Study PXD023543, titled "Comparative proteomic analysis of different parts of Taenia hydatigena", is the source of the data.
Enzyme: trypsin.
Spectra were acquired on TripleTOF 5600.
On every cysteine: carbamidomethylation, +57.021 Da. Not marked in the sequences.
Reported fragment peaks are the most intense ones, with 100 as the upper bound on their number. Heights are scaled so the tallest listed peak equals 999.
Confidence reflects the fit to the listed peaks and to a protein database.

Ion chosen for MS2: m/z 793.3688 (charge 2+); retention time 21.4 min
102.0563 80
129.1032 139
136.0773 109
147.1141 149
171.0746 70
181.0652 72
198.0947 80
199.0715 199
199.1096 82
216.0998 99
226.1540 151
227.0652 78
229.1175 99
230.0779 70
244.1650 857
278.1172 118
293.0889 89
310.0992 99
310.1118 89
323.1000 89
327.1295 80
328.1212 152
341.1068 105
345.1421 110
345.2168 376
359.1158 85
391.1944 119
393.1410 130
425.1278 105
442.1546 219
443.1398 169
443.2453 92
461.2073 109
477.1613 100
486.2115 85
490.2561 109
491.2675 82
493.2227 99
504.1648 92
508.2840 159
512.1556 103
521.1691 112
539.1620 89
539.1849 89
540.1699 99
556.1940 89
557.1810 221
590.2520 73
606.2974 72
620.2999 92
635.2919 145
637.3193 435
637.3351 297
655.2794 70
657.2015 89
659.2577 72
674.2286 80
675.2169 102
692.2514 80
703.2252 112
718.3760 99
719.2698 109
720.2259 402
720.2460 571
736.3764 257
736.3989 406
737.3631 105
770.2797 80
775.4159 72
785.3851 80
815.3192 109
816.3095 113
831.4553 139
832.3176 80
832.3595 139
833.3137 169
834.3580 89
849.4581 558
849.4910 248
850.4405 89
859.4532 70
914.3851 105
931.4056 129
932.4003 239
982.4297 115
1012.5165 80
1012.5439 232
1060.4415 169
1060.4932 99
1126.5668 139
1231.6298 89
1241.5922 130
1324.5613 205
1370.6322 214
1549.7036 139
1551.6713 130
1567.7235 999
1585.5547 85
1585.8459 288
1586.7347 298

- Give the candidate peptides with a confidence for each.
  * QSEDNYLVEYTPK, probability 99%

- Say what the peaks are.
  147.1141,y1
244.1650,y2
345.2168,y3
508.2840,y4
637.3193,y5
736.3764,y6
849.4581,y7
1012.5439,y8
1126.5668,y9
1241.5922,y10
1370.6322,y11
216.0998,b2
345.1421,b3
129.1032,y1-H2O
226.1540,y2-H2O
620.2999,y5-NH3
718.3760,y6-H2O
831.4553,y7-H2O
199.0715,b2-NH3
327.1295,b3-H2O
442.1546,b4-H2O
443.1398,b4-NH3
556.1940,b5-H2O
557.1810,b5-NH3
719.2698,b6-H2O
720.2460,b6-NH3
832.3595,b7-H2O
931.4056,b8-H2O
932.4003,b8-NH3
1060.4415,b9-H2O
1324.5613,b11-H2O
199.1096,internal-TP
229.1175,internal-VE
230.0779,internal-DN
391.1944,internal-NYL
393.1410,internal-DNY
102.0563,imm. E
136.0773,imm. Y

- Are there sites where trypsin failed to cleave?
  None.

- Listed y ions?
  y1, y2, y3, y4, y5, y6, y7, y8, y9, y10 and y11.

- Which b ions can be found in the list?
  b2 and b3.